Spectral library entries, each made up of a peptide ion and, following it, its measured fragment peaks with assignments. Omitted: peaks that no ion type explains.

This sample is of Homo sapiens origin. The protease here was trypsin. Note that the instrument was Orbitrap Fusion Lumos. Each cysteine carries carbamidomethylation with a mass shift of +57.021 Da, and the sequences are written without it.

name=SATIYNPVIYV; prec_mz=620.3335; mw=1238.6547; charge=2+
# mz|Intensity|assignment
118.086|9|y1
131.081|6|a2
136.075|100|imm(Y)
159.076|9|b2
169.132|5|int PV-CO
197.128|13|int PV
212.102|5|int NP
242.114|12|b3-H2O
249.160|13|int IY-CO
260.123|8|b3
277.155|11|int IY
278.114|7|int YN
281.149|59|y2
310.213|9|int PVI
311.172|10|int NPV
355.197|12|b4-H2O
373.206|6|b4
474.231|7|int YNPV
650.313|14|b6
828.427|9|b8-H2O
941.502|7|b9-H2O
Probability correct: 99%

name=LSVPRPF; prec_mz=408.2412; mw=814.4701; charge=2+
# mz|Intensity|assignment
120.080|8|imm(F)
173.128|21|a2
183.112|11|b2-H2O
201.122|14|b2
254.161|25|int PR
258.649|7|y4++
263.139|6|y2
282.181|6|b3-H2O
516.293|100|y4
615.362|33|y5
702.392|53|y6
Probability correct: 98%

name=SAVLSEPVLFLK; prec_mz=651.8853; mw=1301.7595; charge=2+
# mz|Intensity|assignment
120.080|25|imm(F)
129.102|18|y1-H2O
131.081|18|a2
147.112|19|y1
159.076|37|b2
258.144|65|b3
310.212|12|int PVL
407.265|20|y3
520.348|21|y4
716.470|67|y6
845.508|19|y7
932.542|100|y8
1045.627|70|y9
1144.692|14|y10
Probability correct: 99%